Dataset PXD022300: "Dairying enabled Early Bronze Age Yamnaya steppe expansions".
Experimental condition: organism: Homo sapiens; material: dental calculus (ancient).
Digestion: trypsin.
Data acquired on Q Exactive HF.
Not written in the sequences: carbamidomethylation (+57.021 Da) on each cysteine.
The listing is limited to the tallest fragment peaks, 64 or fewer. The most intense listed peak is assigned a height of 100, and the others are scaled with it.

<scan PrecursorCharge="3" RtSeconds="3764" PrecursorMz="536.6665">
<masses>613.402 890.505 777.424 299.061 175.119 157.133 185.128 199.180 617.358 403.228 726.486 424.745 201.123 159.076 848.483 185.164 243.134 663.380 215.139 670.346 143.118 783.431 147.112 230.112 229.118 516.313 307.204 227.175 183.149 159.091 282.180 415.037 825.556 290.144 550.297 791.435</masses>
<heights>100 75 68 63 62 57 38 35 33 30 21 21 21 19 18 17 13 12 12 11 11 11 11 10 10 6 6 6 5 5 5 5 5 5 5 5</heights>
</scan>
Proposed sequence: TGAAQAVALVLPALKGK
Conf.: 0.90
Mods: none | Molecular formula: C73H130N20O20 | Calculated mass: 1606.9770 Da | Explained intensity: 24% | Bonds covered: 7 of 16 | Measured neutral mass: 1606.978 Da | Order not fixed by the main ion series: T1-G2, A4-A8, P12-G16
Fragment ions: 147.11 -> y1, 159.08 -> b2, 230.11 -> b3, 282.18 -> internal LPA, 307.20 -> y6 2+, 613.40 -> y6, 670.35 -> b8, 726.49 -> y7, 783.43 -> b9, 825.56 -> y8